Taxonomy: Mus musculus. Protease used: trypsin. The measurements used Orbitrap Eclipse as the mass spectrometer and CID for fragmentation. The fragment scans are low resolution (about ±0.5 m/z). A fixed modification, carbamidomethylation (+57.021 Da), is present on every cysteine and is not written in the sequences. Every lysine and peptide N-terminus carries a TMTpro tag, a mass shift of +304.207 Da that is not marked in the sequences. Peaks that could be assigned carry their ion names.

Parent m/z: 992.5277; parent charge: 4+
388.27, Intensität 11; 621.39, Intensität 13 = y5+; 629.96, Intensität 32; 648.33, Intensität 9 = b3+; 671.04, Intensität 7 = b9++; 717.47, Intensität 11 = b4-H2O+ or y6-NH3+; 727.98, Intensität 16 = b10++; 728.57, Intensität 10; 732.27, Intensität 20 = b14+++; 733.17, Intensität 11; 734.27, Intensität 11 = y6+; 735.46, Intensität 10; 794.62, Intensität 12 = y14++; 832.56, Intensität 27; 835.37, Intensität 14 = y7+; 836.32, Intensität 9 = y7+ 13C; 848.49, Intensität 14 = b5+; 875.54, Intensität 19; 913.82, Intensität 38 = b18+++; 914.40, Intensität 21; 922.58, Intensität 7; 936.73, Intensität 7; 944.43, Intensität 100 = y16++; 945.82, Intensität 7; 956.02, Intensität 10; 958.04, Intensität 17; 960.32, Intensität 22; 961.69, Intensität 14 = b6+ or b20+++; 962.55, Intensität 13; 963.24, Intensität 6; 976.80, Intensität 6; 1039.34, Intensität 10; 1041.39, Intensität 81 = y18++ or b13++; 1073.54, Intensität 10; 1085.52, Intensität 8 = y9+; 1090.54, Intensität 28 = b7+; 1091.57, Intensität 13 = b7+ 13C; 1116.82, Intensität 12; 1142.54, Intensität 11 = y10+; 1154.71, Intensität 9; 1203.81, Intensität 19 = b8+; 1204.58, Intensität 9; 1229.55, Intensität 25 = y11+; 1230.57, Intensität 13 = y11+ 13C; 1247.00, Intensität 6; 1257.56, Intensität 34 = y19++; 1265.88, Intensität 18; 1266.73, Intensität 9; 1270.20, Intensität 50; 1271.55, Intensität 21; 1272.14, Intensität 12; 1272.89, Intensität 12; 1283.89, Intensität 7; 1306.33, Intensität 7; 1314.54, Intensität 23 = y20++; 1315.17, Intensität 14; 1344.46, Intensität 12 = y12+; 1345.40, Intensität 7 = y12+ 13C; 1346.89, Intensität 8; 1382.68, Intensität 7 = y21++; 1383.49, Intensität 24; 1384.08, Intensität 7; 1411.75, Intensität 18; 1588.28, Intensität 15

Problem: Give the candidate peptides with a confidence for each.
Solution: TLESLIELHNKPPIWNEDSGSYTLNFQGR
Probability: 99%
Alternatives: nothing close